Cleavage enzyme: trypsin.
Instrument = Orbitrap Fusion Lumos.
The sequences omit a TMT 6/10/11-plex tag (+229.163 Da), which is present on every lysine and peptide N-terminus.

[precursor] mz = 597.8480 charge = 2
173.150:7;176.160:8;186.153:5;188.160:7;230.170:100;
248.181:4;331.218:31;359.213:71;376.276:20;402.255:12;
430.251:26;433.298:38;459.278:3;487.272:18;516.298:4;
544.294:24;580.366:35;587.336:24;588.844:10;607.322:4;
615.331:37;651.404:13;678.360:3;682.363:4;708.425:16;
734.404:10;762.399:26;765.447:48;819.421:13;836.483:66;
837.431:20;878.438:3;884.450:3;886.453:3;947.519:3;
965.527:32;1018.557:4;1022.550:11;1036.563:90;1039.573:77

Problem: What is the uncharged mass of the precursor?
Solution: It comes to 1193.681 Da, via (m/z − 1.00728) × 2.

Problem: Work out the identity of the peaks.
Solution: y1 +K 376.28; y2 +G 433.30; y3 +F 580.37; y4 +A 651.40; y5 +G 708.43; y6 +G 765.45; y7 +A 836.48; b1 +E 359.21; b2 +A 430.25; b3 +G 487.27; b4 +G 544.29; b5 +A 615.33; b6 +F 762.40; b7 +G 819.42; a1 331.22; a2 402.26; a3 459.28; a4 516.30; a5 587.34; a6 734.40; prec-H2O^2 588.84; tag ion 230.17

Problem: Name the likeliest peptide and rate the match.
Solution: EAGGAFGK [99%]

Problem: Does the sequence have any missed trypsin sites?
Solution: No site was missed.

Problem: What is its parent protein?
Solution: ATPase inhibitor, mitochondrial (ATP5IF1, A0A8C0MWR0), residues 41 to 48.